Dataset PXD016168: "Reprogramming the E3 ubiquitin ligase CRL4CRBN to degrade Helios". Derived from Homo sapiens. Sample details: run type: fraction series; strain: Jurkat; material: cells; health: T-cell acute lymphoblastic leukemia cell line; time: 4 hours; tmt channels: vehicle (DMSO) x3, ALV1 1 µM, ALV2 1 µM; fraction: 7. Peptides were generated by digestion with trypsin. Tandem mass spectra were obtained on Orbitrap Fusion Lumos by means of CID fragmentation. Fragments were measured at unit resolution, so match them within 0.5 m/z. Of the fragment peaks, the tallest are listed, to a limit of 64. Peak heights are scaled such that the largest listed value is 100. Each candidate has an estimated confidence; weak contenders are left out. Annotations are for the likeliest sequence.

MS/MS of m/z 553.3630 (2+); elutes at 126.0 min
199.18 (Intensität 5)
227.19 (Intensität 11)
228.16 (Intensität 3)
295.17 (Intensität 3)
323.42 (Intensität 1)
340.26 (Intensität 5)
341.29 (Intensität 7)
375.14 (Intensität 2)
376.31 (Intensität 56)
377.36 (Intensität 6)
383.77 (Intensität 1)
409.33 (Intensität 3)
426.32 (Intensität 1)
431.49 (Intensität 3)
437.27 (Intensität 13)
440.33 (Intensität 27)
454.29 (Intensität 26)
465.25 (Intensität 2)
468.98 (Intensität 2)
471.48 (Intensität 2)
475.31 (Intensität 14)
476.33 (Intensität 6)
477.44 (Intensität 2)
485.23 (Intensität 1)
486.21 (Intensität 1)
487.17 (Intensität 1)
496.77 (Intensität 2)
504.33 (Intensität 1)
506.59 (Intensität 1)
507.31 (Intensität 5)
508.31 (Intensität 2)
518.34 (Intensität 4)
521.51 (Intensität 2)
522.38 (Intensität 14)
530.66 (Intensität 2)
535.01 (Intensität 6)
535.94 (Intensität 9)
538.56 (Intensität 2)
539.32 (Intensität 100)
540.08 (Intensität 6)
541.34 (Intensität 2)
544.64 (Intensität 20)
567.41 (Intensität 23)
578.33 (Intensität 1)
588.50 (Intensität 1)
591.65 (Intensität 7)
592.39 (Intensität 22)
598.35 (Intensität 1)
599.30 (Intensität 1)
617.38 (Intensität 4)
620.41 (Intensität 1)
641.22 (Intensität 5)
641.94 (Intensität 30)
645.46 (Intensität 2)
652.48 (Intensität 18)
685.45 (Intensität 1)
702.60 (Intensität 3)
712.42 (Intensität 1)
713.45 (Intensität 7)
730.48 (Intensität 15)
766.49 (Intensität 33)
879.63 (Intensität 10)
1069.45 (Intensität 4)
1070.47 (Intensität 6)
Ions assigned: 376.31 -> y1 +K[+229.1629], 539.32 -> y2 +Y, 652.48 -> y3 +L, 766.49 -> y4 +N, 879.63 -> y5 +I, 440.33 -> y5^2, 496.77 -> y6^2 +L, 227.19 -> b2 +LL, 340.26 -> b3 +I, 454.29 -> b4 +N, 567.41 -> b5 +L, 730.48 -> b6 +Y, 522.38 -> y2-NH3, 437.27 -> b4-NH3, 713.45 -> b6-NH3, 199.18 -> a2, 544.64 -> p-H2O^2, 377.36 -> y1 13C
Top candidate: LLINLYK[+229.1629]
Est. probability: 0.99
PTMs: a TMT 6/10/11-plex tag on K7 | Calculated mass: 1104.7110 Da | Taxon: Homo sapiens | Neutral mass: 1104.711 Da | Order not shown by the fragments: none